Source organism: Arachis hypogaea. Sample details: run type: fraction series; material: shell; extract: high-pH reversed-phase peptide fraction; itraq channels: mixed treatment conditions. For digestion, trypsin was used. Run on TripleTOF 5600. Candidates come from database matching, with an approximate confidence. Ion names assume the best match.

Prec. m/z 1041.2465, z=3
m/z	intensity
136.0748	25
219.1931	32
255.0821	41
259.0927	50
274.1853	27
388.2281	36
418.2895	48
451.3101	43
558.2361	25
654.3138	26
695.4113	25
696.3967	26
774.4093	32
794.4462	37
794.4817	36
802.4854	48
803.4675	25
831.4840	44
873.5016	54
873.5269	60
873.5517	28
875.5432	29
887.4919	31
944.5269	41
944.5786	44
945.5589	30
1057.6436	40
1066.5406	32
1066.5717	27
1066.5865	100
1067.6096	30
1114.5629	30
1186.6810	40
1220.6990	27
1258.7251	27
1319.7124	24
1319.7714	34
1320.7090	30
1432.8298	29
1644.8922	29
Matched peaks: 136.0748 = imm Y | 388.2281 = y(4) | 695.4113 = b(4) | 794.4817 = b(5) | 802.4854 = y(8) | 873.5269 = y(9) | 944.5786 = y(10) | 1057.6436 = y(11) | 1066.5865 = b(8) | 1186.6810 = y(12) | 1319.7124 = b(11) | 1320.7090 = b(11) iso1 | 1432.8298 = b(12) | 1644.8922 = b(14)-H2O
Sequences that fit:
* [+304.2054]-YGVAVGNTPGVLTETTAELAASLTLAAAR [0.90]
Modifications: an iTRAQ 8-plex tag on the N-terminus | Calculated mass: 3120.6973 Da | Mass error: +6.5 ppm | Explained intensity: 39% | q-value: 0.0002